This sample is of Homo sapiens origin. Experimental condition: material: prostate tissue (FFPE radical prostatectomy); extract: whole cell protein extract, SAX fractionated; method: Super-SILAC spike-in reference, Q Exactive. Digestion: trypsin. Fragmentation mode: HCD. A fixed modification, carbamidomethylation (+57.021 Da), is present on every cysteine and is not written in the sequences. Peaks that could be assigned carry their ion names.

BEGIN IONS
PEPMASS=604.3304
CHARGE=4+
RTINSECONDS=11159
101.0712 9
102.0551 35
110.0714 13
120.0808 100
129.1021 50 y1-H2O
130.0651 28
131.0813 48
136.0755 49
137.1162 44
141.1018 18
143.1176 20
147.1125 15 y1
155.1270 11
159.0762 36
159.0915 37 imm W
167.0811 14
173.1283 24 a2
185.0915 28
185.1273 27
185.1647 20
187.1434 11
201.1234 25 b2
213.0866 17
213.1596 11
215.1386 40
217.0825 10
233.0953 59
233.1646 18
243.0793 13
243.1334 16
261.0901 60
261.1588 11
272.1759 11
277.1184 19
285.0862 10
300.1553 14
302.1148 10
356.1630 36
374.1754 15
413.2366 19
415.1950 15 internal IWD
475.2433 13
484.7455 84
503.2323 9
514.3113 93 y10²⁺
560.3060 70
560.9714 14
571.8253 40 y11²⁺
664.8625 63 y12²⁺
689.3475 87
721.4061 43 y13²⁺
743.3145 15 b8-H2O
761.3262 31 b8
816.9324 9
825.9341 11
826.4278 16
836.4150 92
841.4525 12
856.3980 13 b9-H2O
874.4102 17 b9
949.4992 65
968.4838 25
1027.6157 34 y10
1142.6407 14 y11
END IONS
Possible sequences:
1) ISVGSDSDLVIWDPDAVKIVSAK [probable]
Modified residues: none
Molecular formula: C108H176N26O36
Error: +7.6 ppm
Explained intensity: 27%